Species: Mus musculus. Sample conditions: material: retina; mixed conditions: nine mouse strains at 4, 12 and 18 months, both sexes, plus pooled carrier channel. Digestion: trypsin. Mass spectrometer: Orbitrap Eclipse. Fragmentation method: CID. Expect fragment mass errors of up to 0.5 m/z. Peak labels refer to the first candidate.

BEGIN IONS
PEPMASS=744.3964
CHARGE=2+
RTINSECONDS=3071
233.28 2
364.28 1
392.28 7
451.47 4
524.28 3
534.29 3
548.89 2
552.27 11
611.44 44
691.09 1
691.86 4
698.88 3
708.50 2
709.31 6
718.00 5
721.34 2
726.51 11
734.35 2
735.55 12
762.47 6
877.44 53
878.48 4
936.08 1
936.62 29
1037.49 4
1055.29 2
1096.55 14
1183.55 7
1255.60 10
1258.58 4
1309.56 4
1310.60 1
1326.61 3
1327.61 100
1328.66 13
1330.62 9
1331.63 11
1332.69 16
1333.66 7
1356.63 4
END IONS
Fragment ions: y1 at 451.47; y2 at 611.44; y3 at 726.51; y5 at 936.62; y6 at 1096.55; b1 at 392.28; b2 at 552.27; b4 at 762.47; b5 at 877.44; b6 at 1037.49; y3-NH3 at 709.31; b2-H2O at 534.29; a1 at 364.28; a2 at 524.28; p-H2O++ at 735.55; b5 M+1 at 878.48
What it could be: {"[+304.2071]-SC[+57.0215]PLDC[+57.0215]K[+304.2071]": "98%"}
Molecular formula: C50[13C]14H108N12[15N]4O19S2; Monoisotopic mass: 1486.7769 Da; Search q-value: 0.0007; Organism: Mus musculus